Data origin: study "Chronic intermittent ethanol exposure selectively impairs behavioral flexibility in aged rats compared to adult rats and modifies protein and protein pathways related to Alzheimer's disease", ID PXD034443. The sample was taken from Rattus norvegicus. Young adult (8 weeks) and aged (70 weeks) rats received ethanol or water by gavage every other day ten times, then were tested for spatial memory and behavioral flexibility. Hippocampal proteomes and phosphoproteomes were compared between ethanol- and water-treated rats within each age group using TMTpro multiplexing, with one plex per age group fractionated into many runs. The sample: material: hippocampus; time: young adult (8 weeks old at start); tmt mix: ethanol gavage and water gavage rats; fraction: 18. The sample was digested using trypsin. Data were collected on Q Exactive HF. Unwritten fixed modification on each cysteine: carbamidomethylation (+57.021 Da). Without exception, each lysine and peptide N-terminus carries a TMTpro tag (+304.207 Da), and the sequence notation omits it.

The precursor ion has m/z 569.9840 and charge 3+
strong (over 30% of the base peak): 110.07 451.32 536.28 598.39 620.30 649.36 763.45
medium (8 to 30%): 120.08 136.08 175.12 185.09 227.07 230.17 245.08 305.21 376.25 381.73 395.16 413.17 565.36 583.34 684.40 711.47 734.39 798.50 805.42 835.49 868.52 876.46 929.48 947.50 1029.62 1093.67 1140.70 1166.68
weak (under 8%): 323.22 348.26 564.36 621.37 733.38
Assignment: ACLLAAALGTTGER
Match confidence: 90%
Could also be: nothing close
Molecular formula: C66[13C]7H127N19[15N]2O23S
Theoretical neutral mass: 1706.9310 Da
Share of listed intensity explained: 32%
Bonds covered: 6 of 13
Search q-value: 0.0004
Protein: Kelch repeat and BTB domain containing 11 (Kbtbd11, D4A5J1)
Protein positions: 300-313
Peak identities: y1+ at 175.12, whole tag at 305.21, a1+ at 348.26, b1+ at 376.25, b2+ at 536.28, y6+ at 620.30, a3+ at 621.37, b3+ at 649.36, y7+ at 733.38